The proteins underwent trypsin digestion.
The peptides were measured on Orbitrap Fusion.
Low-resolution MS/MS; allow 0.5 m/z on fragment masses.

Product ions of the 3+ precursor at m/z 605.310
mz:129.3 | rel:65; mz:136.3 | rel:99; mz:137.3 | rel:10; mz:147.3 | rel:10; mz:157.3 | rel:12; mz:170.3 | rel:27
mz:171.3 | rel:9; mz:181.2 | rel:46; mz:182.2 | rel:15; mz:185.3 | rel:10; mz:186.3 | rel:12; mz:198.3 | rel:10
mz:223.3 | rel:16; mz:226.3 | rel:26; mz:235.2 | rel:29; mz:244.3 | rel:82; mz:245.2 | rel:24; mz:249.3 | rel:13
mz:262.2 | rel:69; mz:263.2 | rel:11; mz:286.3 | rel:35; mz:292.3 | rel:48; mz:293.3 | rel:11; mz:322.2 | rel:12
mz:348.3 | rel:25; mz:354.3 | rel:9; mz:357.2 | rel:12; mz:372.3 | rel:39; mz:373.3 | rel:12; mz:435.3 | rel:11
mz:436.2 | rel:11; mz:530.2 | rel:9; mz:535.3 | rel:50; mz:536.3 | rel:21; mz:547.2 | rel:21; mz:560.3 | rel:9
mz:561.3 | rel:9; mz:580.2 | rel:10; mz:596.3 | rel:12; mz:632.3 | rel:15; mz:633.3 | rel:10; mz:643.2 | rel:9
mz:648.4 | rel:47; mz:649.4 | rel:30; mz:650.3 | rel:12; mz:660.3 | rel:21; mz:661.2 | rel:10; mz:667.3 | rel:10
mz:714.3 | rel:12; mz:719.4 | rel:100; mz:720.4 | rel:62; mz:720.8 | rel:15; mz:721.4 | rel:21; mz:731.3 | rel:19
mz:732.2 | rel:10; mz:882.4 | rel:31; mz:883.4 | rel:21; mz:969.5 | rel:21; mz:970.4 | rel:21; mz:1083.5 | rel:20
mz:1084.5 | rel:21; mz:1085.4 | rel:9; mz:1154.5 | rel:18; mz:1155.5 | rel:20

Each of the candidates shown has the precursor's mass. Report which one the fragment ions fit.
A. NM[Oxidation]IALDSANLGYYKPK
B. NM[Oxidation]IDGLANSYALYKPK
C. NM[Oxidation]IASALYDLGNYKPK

Answer: B, NM[Oxidation]IDGLANSYALYKPK.

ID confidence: secure
Ion assignments: 147.3 y1 | 244.3 y2 | 372.3 y3 | 535.3 y4 | 648.4 y5 | 719.4 y6 | 882.4 y7 | 969.5 y8 | 1083.5 y9 | 1154.5 y10 | 720.8 y13++ | 262.2 b2 | 547.2 b5 | 660.3 b6 | 731.3 b7 | 354.3 y3-H2O | 357.2 b3-H2O | 530.2 b5-NH3 | 643.2 b6-NH3 | 714.3 b7-NH3 | 136.3 Imm-Y | 373.3 y3 13C | 536.3 y4 13C | 661.2 b6 13C | 732.2 b7 13C | 883.4 y7 13C